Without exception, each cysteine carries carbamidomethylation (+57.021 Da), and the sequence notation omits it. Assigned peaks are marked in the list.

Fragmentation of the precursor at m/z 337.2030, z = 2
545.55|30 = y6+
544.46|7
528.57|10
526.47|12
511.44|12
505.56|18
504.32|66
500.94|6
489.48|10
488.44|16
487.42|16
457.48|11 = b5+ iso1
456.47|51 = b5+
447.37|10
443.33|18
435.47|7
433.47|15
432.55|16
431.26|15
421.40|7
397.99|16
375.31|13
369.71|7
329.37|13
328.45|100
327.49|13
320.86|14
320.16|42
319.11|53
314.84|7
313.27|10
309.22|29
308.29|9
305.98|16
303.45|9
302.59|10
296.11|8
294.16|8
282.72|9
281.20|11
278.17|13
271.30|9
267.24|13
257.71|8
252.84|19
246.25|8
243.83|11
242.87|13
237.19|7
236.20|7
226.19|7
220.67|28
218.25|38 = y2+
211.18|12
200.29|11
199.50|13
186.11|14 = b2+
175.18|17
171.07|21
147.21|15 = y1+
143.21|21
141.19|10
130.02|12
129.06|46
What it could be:
1. KGAAQAK (0.85)
Formula: C28H52N10O9 | Matched intensity: 14% | Protein match: Nucleolin (Ncl, P09405) | Protein positions: 110-116 | Precursor neutral mass: 672.391 Da

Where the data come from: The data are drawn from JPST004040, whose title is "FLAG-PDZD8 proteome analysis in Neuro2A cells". Sample organism: Mus musculus. Anti-FLAG immunopurification from whole cell extracts, SDS-PAGE with silver staining, in-gel digestion, shotgun LC-MS/MS on an LTQ Orbitrap. Conditions of this sample: strain: Neuro2A; material: cells; extract: anti-FLAG immunoprecipitate, SDS-PAGE gel. The sample was digested using trypsin. Data were collected on LTQ Orbitrap. Low-resolution MS/MS; allow 0.5 m/z on fragment masses.